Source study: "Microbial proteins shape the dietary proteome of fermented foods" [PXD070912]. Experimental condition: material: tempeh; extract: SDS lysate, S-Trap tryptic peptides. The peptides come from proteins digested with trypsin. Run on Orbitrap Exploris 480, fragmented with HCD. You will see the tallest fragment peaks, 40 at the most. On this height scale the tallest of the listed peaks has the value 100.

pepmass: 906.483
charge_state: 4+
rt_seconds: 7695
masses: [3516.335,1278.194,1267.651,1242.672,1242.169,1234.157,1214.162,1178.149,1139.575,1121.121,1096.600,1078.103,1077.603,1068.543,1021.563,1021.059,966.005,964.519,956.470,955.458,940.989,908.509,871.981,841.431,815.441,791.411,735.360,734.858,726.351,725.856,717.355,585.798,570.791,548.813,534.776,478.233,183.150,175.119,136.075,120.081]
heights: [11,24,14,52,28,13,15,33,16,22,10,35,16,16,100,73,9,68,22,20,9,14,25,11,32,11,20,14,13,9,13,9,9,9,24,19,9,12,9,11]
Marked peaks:
| m/z | ion |
|---|---|
| 175.119 | y1+ |
| 815.441 | y13++ |
| 871.981 | y14++ |
| 964.519 | y16++ |
| 1021.059 | y17++ |
| 1077.603 | y18++ |
| 1121.121 | y19++ |
| 1178.149 | y20++ |
| 1242.169 | y22++ |
| 955.458 | b9+ |
| 478.233 | b9++ |
| 1068.543 | b10+ |
| 534.776 | b10++ |
| 1139.575 | b11+ |
| 1267.651 | b13+ |
| 734.858 | b15++ |
| 791.411 | b16++ |
| 725.856 | b15-H2O++ |
| 726.351 | b15-NH3++ |
| 120.081 | Imm-F |
| 735.360 | b15++ M+1 |
| 956.470 | b9+ M+1 |
| 1021.563 | y17++ M+1 |
| 1078.103 | y18++ M+1 |
| 1242.672 | y22++ M+1 |
Top candidate: TNDRPSIGNLAGANSLLNALPEEVIQQTFNLRR as its M+1 isotope
Confidence: 65%
Alternative assignments: TNDRPSIGNLAGAN(+0.98)SLLNALPEEVIQQTFNLRR (25%); another sequence or form (10%)
A deamidated peptide is hard to tell from a heavier isotope of the unmodified one.